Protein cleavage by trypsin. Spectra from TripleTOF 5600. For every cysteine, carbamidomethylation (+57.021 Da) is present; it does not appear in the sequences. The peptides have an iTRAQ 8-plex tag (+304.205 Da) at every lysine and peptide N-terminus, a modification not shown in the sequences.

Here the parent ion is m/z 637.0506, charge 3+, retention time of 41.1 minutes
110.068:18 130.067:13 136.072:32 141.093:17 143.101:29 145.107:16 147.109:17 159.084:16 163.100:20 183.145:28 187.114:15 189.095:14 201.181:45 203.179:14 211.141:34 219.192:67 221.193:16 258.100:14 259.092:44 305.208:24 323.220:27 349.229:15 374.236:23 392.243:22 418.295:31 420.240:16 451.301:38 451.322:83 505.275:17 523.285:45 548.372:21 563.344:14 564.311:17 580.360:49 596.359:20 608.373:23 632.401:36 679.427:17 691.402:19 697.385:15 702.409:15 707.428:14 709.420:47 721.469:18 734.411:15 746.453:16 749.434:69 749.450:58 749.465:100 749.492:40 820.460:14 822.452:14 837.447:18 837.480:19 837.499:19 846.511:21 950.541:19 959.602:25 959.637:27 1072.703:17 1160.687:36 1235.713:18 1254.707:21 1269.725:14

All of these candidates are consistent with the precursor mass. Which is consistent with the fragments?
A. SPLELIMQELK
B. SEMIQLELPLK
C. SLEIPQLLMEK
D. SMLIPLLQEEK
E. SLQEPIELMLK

Answer: D, SMLIPLLQEEK. The number of matched b and y ions is 2 for A, 2 for B, 3 for C, 10 for D and 2 for E.

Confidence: 99%
Ions assigned: y1 at 451.322 | y2 at 580.360 | y4 at 837.447 | y5 at 950.541 | y7 at 1160.687 | b1 at 392.243 | b2 at 523.285 | b4 at 749.450 | b5 at 846.511 | b6 at 959.602 | y2-NH3 at 563.344 | y3-H2O at 691.402 | b2-H2O at 505.275 | a3 at 608.373